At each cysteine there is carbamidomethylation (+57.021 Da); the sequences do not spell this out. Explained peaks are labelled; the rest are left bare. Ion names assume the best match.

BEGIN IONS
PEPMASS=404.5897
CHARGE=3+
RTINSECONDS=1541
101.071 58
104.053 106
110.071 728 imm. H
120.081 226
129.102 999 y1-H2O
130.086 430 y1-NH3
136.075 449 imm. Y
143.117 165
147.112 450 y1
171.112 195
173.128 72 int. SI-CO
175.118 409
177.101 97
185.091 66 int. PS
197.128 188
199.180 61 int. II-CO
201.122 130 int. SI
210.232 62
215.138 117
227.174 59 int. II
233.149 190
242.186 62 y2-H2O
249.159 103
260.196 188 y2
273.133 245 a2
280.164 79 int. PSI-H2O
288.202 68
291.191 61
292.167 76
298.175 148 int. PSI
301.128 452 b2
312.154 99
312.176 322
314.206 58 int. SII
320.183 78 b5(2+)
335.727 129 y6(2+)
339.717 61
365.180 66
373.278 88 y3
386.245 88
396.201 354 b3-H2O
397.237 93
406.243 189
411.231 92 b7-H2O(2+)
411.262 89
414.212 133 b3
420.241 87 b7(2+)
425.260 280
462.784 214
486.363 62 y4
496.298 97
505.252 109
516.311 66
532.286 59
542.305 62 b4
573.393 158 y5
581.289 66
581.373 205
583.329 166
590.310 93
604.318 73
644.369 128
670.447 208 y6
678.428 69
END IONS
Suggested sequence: HYLKPSIILK, probability 0.99
PTMs: none
Calculated monoisotopic mass: 1210.7438 Da
Mass error: +2.9 ppm
Intensity explained: 56%
Cleavages seen: 8 of 9
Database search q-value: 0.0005
Protein: Beta-hexosaminidase (LOC116287940, A0A6P8HD84)
Measured neutral mass: 1210.747 Da
Order not fixed by the main ion series: H1-Y2

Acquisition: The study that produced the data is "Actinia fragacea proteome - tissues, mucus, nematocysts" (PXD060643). Sample species: Actinia fragacea. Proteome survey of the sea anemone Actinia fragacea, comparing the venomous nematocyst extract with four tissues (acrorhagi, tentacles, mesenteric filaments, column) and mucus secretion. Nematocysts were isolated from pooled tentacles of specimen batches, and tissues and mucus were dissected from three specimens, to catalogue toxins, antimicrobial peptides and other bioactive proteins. Sample conditions: extract: SDT buffer protein extract, trypsin digest. The peptides come from proteins digested with trypsin. MS used: Q Exactive HF.